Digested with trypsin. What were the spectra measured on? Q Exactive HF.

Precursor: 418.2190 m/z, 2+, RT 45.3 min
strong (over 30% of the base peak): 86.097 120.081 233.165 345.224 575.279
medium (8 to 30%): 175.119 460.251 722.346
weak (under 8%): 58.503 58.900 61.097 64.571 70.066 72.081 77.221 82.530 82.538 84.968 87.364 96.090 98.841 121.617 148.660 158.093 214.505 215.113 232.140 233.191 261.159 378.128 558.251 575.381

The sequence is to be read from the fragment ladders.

The precursor at m/z 418.2190 with charge 2+ has a neutral mass of 834.423 Da.

y ions read from the C-terminal end; the starting point is water plus a proton (19.018):
y1 175.119: +156.101 = R
y2 232.140: +57.021 = G
y3 345.224: +113.084 = L/I
y4 460.251: +115.027 = D
y5 575.279: +115.028 = D
y6 722.346: +147.067 = F
Remainder from the last y ion to MH+: 113.08 = L/I

LFDDLGR matches; calculated mass 834.424 Da. Telling L from I takes more than these masses.

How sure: confident
Peak labels: y1+ (175.12) | y2+ (232.14) | y3+ (345.22) | y4+ (460.25) | y5+ (575.28) | y6+ (722.35) | b2+ (261.16) | y1-NH3+ (158.09) | y2-NH3+ (215.11) | y5-NH3+ (558.25) | a2+ (233.17) | internal FDD (378.13) | L/I immonium (86.10) | F immonium (120.08)